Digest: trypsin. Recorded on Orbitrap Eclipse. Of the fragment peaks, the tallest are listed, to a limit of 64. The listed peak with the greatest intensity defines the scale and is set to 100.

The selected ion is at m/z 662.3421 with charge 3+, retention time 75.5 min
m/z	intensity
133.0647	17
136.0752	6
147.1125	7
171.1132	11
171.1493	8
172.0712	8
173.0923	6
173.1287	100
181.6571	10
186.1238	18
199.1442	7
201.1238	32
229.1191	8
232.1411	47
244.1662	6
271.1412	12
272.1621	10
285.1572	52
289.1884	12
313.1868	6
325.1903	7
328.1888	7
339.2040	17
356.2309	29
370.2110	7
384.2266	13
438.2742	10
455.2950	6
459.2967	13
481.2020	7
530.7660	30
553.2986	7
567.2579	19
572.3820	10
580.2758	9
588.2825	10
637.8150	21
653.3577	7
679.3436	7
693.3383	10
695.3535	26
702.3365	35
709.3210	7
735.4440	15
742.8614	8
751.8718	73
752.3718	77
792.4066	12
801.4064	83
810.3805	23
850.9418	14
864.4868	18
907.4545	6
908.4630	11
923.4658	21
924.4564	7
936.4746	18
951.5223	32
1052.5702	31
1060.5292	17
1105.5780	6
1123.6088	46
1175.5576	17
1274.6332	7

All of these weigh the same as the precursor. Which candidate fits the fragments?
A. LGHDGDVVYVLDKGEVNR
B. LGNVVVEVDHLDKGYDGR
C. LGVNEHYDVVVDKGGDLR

Select B (LGNVVVEVDHLDKGYDGR).

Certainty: high
Peak assignments: 136.0752 immonium Y | 171.1132 b2 | 171.1493 internal VV-CO | 172.0712 internal GN | 186.1238 internal KG | 199.1442 internal VV | 229.1191 internal VE | 232.1411 y2 | 271.1412 internal GNV | 285.1572 b3 | 328.1888 internal VVE | 356.2309 a4 | 370.2110 internal GNVV | 384.2266 b4 | 530.7660 y9^2+ | 567.2579 y5 | 588.2825 y10^2+ | 637.8150 y11^2+ | 693.3383 y12-H2O^2+ | 695.3535 y6 | 702.3365 y12^2+ | 742.8614 y13-H2O^2+ | 751.8718 y13^2+ | 752.3718 y13^2+ isotope | 792.4066 y14-H2O^2+ | 801.4064 y14^2+ | 810.3805 y7 | 850.9418 y15^2+ | 923.4658 y8 | 936.4746 y17^2+ | 1060.5292 y9 | 1175.5576 y10 | 1274.6332 y11
Apparently also in the isolation window: SIATSEYLGIAAK [z=2] - 147.1125 y1 | 201.1238 b2 | 272.1621 b3 | 289.1884 y3 | 459.2967 y5 | 572.3820 y6 | 735.4440 y7 | 864.4868 y8 | 951.5223 y9 | 1052.5702 y10 | 1123.6088 y11